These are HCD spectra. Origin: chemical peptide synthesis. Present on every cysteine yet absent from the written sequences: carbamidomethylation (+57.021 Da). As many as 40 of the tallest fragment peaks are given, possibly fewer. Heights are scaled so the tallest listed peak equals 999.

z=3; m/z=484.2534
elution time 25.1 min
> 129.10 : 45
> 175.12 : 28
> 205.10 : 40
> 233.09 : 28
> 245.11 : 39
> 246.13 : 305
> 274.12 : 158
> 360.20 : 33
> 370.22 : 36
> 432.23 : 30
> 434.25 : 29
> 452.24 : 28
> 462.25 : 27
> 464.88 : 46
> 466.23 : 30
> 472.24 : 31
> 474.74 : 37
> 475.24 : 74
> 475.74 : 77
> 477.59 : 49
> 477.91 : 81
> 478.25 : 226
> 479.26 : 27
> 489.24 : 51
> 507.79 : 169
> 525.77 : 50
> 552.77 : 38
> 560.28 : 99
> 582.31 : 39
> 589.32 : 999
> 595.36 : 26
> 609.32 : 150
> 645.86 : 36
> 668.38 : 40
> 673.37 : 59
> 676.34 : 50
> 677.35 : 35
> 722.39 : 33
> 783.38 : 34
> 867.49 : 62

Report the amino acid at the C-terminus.
The residue is arginine (R).

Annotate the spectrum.
175.12 -> y1 +R, 360.20 -> y3 +GQ, 489.24 -> y4 +E, 560.28 -> y5 +A, 673.37 -> y6 +L, 507.79 -> y10^2+, 589.32 -> y11^2+ +Y, 645.86 -> y12^2+ +I, 274.12 -> b2 +CI, 246.13 -> a2, 478.25 -> parent-H2O^3+

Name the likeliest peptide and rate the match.
CIYGGKVLAEGQR - 99%

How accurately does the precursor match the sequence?
m/z (calc) = 484.2539; error = -1.0 ppm.

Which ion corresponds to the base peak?
m/z: 589.32 | Ion: y11^2+ | Description: the last 11 residues (YGGKVLAEGQR), charge 2+

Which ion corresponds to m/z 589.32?
m/z 589.32 = y11^2+; the last 11 residues (YGGKVLAEGQR), charge 2+.

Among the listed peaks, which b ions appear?
b2.